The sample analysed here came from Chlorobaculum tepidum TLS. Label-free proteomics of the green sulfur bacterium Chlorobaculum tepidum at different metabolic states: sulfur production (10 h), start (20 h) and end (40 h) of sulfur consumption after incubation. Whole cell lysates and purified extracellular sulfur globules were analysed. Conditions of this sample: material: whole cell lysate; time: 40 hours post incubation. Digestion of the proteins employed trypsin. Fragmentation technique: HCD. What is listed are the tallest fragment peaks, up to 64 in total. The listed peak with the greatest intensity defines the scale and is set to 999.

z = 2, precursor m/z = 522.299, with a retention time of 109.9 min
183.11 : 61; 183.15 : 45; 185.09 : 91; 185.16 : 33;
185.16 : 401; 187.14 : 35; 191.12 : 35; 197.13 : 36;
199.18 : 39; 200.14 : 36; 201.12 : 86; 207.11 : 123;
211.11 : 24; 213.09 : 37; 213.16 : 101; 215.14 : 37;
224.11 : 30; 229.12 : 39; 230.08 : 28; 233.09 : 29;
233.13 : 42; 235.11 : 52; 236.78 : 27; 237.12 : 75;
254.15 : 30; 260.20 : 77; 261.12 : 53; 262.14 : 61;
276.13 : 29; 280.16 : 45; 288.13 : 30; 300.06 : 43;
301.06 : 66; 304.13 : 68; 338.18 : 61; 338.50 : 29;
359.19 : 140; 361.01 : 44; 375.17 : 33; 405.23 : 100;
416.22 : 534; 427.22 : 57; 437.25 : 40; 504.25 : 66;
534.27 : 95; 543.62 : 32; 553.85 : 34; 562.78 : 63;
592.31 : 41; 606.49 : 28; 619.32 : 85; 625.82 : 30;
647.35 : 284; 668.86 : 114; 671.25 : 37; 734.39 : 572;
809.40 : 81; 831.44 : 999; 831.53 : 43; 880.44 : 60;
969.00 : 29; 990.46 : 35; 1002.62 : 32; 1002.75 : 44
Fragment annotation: 183.11 int(SL-H2O), 185.09 int(PS), 185.16 a2, 197.13 int(VP), 201.12 int(SL), 213.16 b2, 405.23 y3, 416.22 y7^2, 427.22 int(PSLE), 534.27 y4, 647.35 y5, 734.39 y6, 831.44 y7
Possible sequences:
#1 IVPSLEMVR (firm, 99%)
Modified residues: none; Molecular formula: C46H82N12O13S; Bonds covered: 5 of 8; Protein: Glutamate-1-semialdehyde 2,1-aminomutase (hemL, Q8KAQ7); Taxon: Chlorobaculum tepidum